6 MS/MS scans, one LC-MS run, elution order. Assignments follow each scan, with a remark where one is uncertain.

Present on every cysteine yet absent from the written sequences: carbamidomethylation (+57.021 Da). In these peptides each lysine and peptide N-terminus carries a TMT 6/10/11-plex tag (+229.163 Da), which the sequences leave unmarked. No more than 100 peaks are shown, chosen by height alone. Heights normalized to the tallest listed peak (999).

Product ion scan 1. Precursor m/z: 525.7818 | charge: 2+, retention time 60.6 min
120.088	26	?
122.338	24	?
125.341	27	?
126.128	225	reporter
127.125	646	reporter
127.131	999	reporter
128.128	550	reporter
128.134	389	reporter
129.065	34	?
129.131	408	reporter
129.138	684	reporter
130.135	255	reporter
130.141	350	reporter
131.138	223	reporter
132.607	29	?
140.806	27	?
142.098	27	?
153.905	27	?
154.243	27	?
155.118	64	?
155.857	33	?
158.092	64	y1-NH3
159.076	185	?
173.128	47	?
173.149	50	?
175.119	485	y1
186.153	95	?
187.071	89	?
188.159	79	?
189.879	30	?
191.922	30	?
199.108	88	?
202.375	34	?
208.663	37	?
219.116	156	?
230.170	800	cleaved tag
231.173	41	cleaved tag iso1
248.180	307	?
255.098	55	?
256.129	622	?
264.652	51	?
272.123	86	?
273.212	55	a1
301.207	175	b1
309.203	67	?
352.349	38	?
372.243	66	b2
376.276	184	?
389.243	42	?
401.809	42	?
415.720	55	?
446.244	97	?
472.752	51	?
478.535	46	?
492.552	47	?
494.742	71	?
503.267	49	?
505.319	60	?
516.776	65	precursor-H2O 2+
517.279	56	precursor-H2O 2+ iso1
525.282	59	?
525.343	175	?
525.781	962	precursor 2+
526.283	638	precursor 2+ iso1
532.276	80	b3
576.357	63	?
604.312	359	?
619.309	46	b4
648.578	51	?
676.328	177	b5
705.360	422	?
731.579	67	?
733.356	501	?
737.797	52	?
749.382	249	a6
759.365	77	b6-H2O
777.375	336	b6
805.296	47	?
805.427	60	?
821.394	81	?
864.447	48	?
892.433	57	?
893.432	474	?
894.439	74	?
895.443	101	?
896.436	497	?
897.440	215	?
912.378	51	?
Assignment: AACSGTVR (85%)
Cleavages seen: 7 of 7
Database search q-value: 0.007
Stretches of unproven order: none

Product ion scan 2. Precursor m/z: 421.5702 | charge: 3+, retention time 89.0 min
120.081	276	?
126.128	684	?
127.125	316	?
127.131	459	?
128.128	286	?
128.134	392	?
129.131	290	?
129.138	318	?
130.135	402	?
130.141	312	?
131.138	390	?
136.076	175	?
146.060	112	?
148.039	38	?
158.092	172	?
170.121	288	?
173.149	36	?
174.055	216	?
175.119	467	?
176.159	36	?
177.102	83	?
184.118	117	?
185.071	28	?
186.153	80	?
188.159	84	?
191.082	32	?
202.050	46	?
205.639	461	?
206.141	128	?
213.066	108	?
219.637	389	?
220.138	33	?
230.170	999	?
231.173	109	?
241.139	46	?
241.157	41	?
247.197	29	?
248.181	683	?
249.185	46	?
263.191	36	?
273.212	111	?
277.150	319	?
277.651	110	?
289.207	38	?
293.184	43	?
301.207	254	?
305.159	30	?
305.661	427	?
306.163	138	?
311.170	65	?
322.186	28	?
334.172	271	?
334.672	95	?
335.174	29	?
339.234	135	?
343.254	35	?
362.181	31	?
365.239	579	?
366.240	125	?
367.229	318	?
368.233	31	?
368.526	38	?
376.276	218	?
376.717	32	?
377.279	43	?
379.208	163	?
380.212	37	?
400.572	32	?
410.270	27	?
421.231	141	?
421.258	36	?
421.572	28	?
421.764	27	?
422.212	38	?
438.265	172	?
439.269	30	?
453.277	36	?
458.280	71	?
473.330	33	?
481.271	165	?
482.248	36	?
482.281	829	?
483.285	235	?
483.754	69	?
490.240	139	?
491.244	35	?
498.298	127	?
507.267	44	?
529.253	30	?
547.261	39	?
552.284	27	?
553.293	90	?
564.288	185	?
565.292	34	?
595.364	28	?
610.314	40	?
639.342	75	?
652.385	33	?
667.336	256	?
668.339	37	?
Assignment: not identified

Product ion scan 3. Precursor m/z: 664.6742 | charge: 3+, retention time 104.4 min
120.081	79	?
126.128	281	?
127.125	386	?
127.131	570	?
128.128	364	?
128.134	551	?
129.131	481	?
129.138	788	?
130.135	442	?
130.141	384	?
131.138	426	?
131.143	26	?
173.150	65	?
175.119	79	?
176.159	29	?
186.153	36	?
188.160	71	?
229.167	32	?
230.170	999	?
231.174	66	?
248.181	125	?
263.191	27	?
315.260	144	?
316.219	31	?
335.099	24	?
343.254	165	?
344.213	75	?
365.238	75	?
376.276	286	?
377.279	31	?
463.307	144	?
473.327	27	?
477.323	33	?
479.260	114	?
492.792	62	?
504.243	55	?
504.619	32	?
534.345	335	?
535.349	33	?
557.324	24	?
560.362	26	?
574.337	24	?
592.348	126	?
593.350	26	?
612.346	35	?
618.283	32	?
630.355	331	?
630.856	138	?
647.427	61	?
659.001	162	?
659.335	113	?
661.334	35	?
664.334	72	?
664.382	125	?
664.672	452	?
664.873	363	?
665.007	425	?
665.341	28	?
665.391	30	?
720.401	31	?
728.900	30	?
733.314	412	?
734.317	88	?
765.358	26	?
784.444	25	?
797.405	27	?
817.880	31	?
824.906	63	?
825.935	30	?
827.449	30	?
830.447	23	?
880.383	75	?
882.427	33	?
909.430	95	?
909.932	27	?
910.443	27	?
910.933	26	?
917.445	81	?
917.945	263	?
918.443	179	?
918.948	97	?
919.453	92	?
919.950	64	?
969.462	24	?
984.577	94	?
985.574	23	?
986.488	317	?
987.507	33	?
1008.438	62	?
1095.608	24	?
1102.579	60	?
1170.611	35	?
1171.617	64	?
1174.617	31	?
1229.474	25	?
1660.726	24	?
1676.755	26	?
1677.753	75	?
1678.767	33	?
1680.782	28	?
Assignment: unknown

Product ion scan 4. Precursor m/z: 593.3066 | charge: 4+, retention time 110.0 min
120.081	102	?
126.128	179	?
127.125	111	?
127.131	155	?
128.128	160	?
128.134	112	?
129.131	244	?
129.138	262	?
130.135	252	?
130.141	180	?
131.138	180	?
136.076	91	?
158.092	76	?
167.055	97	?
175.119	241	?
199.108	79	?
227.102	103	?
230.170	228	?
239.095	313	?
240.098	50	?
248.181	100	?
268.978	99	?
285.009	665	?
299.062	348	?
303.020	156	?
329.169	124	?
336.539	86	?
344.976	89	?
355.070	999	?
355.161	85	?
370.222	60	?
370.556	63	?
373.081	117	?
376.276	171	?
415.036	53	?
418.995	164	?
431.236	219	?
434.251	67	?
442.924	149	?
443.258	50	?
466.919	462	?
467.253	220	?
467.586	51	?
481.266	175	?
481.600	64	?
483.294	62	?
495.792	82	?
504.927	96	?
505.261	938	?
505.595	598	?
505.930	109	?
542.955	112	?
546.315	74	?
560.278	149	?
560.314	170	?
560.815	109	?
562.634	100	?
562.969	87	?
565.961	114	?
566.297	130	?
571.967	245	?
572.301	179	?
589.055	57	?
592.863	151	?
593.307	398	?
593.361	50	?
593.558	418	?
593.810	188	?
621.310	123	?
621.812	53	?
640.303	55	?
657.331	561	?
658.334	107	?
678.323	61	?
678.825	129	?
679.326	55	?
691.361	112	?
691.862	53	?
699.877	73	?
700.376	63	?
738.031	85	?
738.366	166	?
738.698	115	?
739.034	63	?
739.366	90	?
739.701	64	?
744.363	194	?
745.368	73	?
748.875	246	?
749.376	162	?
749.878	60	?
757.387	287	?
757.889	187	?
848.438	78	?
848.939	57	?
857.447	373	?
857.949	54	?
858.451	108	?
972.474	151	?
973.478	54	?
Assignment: none found

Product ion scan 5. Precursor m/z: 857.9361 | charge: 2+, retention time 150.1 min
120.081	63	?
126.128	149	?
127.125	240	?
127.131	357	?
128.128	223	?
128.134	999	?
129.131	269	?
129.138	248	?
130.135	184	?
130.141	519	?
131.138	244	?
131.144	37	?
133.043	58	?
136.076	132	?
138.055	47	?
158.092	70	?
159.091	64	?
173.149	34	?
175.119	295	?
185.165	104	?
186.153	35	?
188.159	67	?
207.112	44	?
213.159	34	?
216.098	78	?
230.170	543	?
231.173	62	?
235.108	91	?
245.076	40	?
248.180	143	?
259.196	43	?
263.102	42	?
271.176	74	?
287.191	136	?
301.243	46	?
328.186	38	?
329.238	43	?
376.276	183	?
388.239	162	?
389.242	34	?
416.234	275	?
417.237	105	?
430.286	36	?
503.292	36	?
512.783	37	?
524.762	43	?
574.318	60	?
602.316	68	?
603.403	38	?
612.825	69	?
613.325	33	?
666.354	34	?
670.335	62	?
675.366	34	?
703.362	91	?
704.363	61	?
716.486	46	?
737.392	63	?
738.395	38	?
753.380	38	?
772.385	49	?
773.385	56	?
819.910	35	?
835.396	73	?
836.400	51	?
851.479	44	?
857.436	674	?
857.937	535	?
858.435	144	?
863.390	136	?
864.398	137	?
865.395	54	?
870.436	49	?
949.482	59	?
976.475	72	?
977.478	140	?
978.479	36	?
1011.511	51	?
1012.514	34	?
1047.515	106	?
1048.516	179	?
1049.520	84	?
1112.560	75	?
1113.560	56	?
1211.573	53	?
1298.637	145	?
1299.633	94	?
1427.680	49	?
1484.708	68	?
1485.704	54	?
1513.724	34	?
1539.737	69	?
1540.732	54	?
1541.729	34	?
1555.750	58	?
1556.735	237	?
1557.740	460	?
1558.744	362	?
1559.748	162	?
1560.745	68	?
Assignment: not identified
Part of the spectrum fits: GEWTCIAYSQLR (2+, m/z 856.93): y1 175.12, b2 416.23, y4 503.29, b3 602.32, y5 666.35, b4 703.36, y6 737.39, b5 863.39, b6 976.48, b7 1047.52

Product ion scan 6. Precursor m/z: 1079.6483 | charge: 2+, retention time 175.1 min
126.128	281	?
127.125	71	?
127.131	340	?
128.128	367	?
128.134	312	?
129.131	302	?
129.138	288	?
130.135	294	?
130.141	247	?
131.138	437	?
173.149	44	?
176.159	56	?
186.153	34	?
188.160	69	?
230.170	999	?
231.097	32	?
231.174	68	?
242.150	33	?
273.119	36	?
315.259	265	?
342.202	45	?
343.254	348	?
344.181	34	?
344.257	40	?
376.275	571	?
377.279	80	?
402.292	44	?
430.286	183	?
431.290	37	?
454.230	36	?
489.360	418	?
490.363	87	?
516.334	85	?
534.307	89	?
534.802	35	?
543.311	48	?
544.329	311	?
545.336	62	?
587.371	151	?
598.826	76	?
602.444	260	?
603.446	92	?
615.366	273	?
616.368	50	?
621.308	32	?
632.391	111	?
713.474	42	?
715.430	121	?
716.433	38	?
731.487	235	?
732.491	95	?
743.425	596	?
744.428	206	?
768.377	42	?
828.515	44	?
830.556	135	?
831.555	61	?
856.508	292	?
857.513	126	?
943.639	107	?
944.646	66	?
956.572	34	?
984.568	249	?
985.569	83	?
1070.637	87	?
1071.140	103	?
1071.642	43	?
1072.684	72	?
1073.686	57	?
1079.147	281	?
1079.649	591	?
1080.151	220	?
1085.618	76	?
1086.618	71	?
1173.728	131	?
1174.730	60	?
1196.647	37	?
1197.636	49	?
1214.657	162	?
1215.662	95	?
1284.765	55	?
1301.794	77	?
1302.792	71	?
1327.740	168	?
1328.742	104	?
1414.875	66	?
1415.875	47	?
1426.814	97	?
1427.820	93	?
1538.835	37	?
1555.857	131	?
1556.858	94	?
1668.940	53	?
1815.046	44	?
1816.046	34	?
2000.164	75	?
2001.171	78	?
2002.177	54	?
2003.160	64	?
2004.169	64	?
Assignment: unassigned

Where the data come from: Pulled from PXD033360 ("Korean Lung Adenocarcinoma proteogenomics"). This sample is of Homo sapiens origin. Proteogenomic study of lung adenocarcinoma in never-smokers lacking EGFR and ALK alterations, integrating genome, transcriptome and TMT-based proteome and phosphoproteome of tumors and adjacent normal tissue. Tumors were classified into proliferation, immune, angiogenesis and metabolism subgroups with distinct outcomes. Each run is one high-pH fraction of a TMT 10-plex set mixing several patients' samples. Sample details: material: lung tissue; clinical group: never-smoker lung adenocarcinoma without EGFR or ALK alteration; extract: tryptic peptides, high-pH reversed-phase fraction, global proteome; fraction: 2. Proteins were proteolysed with trypsin. The measurements used Q Exactive as the mass spectrometer and HCD for fragmentation.